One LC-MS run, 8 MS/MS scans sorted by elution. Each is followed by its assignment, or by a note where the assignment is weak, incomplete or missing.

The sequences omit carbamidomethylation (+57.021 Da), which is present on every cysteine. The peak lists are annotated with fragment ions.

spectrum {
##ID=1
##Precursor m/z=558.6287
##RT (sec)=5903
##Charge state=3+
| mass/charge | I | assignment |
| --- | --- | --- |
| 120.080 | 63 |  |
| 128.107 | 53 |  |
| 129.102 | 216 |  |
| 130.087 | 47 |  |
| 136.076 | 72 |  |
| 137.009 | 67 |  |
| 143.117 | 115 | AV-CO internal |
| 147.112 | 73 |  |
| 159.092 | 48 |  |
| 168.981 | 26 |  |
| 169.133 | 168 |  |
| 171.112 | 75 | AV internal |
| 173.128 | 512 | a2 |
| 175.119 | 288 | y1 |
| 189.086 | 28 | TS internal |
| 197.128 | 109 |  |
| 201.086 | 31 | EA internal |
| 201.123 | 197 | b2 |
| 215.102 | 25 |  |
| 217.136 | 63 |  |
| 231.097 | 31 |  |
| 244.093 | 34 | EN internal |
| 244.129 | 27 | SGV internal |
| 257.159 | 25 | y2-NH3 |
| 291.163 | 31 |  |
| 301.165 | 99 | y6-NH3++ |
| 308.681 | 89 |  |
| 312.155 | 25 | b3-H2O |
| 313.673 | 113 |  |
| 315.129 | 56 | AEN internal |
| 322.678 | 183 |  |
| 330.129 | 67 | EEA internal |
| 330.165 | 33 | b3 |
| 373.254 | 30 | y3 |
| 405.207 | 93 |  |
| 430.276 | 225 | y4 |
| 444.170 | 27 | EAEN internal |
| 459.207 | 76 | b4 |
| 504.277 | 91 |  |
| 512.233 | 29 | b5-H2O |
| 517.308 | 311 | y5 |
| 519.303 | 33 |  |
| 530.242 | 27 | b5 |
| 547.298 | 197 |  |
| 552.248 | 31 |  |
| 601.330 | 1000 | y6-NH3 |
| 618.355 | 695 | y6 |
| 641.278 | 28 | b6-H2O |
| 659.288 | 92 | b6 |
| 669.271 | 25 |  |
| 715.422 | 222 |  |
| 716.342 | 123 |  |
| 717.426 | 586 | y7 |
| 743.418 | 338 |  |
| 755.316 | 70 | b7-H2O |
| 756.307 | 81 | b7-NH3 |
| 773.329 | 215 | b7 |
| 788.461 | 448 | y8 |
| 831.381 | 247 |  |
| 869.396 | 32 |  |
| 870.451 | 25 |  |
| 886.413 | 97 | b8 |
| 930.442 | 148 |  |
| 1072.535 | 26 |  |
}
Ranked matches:
- TVEEAENIAVTSGVVR (0.99)

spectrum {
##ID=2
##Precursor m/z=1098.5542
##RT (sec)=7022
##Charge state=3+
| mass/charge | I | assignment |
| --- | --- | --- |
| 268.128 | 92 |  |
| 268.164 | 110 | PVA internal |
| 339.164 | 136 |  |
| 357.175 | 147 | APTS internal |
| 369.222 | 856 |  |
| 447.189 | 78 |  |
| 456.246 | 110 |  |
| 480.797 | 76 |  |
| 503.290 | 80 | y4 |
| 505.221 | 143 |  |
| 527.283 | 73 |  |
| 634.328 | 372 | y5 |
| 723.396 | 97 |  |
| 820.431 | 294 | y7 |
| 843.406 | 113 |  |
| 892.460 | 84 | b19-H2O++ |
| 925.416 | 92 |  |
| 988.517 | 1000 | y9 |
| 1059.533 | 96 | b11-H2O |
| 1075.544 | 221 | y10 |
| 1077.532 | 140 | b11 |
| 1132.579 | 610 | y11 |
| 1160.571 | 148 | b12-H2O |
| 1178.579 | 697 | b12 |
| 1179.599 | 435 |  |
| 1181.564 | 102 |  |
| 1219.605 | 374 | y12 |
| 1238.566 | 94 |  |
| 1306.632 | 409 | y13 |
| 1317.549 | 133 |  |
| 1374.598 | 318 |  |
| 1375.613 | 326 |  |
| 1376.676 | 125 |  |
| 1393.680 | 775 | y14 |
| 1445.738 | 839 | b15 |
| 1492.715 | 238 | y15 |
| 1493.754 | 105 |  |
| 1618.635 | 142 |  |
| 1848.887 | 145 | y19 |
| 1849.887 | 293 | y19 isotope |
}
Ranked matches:
- KLSTTGSSDSITPVAPTSAVSSSGSPASVMTNIR (0.90)

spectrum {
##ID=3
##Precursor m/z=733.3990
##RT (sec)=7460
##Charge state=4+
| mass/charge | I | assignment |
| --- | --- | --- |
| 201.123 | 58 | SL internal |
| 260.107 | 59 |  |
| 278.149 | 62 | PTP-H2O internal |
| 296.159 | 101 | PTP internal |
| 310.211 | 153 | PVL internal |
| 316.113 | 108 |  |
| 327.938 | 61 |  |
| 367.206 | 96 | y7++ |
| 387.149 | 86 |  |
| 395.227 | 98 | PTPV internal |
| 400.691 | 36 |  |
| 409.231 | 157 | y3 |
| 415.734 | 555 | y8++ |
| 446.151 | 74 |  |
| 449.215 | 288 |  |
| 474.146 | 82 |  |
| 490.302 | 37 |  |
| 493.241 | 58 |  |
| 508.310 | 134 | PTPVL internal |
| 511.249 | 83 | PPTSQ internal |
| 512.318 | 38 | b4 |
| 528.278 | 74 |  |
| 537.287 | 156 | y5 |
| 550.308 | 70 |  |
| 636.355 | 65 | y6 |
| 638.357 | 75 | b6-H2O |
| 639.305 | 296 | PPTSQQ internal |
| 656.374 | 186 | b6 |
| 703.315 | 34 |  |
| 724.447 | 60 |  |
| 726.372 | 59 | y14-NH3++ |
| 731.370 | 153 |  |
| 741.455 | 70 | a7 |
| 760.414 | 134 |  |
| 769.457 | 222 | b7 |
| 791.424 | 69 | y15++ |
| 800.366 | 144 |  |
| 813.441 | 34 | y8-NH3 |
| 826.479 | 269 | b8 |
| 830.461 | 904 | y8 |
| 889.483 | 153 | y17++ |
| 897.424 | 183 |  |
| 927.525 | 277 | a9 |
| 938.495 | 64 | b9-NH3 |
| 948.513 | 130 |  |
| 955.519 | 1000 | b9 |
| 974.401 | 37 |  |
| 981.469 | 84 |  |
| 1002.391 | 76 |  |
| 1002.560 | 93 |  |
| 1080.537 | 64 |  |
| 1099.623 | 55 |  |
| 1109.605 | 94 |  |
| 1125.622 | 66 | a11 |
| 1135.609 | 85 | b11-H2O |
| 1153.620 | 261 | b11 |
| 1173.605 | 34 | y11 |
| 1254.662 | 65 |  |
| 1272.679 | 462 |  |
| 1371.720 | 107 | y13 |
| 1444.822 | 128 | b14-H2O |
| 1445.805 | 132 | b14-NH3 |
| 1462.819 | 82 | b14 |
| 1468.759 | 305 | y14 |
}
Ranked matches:
- RLLEGSLGEPTPVLPPTSQQPPVGAPHR (0.99)

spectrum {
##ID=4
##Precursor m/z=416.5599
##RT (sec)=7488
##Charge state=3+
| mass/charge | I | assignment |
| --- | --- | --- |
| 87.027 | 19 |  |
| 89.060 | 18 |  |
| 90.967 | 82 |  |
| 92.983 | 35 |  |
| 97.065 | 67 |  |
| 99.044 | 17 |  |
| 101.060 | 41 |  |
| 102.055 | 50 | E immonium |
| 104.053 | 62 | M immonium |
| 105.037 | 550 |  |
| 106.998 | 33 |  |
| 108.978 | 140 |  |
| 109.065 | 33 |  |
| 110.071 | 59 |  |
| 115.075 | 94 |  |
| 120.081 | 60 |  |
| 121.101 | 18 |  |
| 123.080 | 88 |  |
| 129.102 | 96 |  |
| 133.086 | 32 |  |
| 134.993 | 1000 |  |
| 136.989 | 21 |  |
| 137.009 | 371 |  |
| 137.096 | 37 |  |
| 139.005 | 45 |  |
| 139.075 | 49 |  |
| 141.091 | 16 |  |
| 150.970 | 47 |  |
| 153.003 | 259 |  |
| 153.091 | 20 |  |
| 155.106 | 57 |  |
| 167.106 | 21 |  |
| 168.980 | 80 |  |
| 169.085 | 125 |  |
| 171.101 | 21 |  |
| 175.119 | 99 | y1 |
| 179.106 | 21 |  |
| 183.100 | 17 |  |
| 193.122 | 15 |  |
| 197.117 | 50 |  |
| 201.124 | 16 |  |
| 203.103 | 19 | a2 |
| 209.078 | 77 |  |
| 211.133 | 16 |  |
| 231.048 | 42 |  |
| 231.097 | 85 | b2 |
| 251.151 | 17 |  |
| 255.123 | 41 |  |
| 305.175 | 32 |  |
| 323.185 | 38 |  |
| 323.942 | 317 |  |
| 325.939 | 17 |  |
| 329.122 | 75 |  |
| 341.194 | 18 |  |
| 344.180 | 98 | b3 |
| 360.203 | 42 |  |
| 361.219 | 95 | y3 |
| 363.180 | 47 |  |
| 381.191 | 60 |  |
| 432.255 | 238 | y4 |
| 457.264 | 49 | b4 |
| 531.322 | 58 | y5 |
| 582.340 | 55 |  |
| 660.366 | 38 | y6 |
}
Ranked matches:
- TELLMEVASVR (0.99)

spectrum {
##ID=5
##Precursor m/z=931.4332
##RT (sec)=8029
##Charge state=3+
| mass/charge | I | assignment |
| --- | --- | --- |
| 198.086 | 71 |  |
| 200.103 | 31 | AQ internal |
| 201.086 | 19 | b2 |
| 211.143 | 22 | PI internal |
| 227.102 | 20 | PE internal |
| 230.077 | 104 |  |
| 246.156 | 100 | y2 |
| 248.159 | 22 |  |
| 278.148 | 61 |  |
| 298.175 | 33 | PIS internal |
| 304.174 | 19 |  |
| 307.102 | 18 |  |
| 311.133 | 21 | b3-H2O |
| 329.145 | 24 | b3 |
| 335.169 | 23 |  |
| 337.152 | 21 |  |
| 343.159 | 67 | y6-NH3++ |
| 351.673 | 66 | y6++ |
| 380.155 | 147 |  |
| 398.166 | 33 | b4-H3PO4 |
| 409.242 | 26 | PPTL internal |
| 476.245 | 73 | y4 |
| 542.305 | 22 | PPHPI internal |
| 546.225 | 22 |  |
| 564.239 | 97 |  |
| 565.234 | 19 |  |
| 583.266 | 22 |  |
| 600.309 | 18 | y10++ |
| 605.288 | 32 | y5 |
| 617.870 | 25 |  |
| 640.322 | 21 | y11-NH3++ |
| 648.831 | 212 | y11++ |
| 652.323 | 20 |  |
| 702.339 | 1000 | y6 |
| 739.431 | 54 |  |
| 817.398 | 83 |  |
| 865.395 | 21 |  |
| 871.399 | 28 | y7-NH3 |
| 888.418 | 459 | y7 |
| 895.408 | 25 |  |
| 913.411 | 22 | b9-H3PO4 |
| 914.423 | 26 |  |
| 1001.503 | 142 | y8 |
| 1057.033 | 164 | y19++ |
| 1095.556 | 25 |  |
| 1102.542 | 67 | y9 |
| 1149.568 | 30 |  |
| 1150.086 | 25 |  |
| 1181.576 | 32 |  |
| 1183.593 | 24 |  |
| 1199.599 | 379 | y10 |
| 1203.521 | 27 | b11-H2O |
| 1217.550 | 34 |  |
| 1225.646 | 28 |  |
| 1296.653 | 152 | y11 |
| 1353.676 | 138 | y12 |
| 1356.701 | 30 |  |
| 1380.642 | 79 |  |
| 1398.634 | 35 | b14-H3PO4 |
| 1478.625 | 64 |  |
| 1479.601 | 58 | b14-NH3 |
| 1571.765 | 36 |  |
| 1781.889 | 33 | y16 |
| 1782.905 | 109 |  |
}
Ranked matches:
- EAQS[Phospho]PSPPHPISMGPPTLWPETEAR (0.65)
- EAQSPS[Phospho]PPHPISMGPPTLWPETEAR (0.30)

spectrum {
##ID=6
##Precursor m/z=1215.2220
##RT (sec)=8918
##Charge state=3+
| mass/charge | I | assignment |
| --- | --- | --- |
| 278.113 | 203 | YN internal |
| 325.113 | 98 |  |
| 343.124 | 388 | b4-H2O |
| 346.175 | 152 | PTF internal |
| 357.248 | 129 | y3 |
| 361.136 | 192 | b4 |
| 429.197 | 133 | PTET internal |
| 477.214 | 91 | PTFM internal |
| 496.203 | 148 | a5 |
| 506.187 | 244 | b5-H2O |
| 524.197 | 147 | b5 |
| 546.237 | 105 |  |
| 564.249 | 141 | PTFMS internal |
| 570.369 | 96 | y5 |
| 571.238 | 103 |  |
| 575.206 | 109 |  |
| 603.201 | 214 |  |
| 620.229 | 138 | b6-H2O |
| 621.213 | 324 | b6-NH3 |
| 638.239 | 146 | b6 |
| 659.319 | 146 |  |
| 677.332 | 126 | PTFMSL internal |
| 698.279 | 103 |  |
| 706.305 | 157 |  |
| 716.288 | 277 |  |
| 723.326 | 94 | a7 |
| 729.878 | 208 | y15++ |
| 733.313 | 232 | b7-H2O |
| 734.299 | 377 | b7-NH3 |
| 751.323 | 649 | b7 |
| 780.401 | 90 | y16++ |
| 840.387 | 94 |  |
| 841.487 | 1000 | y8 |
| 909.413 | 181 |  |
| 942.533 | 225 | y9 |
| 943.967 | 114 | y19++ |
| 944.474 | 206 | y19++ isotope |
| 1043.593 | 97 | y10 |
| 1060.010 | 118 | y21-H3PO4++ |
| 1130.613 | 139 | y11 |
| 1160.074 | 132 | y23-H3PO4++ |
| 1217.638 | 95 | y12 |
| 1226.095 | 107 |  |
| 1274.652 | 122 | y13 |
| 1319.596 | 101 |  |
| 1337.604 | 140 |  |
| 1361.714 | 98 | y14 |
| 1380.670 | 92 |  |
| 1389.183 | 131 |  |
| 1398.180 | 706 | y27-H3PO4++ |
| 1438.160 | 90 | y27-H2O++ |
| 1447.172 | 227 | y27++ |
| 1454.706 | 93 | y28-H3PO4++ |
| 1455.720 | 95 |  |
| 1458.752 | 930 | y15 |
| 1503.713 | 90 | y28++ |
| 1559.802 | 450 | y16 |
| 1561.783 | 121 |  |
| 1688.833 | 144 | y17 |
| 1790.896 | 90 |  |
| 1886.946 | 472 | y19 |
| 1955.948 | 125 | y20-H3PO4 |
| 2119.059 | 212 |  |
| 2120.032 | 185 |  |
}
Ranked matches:
- SGSEYNLPTFMSLYS[Phospho]PTETPSGSSTTPSSGRPLK (0.95)

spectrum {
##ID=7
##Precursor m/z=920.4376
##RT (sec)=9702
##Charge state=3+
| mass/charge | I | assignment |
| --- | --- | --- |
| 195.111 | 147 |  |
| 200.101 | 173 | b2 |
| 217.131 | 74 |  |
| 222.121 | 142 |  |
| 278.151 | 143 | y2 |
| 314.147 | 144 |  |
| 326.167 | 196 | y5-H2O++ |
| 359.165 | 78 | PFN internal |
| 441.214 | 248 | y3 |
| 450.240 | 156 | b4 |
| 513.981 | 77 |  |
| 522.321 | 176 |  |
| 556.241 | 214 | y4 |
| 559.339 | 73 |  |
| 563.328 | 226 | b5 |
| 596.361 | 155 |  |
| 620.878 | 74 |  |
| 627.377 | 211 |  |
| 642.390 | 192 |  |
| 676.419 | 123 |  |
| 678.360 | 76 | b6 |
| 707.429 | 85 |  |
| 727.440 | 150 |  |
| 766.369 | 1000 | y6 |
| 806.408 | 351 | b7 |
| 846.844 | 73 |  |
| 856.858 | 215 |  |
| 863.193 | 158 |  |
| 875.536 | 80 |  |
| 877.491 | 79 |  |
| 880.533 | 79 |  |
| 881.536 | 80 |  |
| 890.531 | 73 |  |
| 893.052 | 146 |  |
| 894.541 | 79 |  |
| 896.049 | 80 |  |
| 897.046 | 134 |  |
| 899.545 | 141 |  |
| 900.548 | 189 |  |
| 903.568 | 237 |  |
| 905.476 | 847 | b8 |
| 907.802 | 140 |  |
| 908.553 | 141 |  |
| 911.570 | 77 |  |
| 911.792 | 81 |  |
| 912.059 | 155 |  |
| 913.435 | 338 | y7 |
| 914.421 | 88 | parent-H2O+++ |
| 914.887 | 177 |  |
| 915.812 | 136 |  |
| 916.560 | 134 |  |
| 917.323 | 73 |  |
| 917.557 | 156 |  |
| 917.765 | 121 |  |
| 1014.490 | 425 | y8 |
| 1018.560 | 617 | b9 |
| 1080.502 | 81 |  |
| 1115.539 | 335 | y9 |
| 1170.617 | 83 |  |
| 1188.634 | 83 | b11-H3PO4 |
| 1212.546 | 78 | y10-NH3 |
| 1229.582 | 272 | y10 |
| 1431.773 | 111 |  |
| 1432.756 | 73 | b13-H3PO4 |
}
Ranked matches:
- AQLHLDQVLTS[Phospho]PFNTTFPLDYMK (0.75)
- AQLHLDQVLT[Phospho]SPFNTTFPLDYMK (0.05)
- AQIHLDQVIT[Phospho]SPFNTTFPLDYMK (0.05)

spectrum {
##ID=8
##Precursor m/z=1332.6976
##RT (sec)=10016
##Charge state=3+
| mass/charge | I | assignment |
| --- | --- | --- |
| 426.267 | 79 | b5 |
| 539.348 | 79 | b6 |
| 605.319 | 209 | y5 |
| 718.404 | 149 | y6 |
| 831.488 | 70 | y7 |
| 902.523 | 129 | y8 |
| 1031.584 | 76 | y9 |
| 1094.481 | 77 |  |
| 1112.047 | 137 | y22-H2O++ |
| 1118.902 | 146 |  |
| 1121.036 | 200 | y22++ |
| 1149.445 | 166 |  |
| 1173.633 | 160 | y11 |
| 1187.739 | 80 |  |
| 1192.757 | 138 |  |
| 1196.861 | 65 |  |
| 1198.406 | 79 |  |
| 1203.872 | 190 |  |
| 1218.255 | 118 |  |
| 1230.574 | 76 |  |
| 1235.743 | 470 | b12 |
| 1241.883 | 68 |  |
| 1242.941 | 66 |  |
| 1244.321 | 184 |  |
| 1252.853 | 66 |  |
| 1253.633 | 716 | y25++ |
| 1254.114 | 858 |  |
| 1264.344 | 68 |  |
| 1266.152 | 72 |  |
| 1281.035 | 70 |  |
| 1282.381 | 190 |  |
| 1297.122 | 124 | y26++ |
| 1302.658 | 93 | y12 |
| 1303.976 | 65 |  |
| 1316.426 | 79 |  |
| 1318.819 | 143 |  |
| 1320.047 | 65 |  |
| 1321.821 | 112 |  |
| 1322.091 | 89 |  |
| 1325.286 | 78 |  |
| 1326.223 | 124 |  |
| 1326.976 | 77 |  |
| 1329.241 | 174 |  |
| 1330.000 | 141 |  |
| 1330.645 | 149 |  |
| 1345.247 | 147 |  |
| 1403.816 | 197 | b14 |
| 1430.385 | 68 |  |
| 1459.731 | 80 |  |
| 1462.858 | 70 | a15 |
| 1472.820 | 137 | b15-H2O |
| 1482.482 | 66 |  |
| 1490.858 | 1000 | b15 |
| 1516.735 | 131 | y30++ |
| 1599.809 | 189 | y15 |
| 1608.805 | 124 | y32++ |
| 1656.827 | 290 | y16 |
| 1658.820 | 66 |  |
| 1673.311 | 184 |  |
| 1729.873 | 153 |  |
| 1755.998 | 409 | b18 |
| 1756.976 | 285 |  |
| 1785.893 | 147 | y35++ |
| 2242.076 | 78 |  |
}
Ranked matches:
- ALAAVLLQALDRPASPPAPSGSQQGPAEEAAEALLTETVR (0.90)

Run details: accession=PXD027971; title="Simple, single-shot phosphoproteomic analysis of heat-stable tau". The study's record names Macaca mulatta and Rattus norvegicus. Conditions of this sample: material: dorsolateral prefrontal cortex; time: 25.3 years of age; age group: aged; extract: heat-stable fraction, total lysate (unenriched). Protein digestion was performed with trypsin. Instrument | Q Exactive.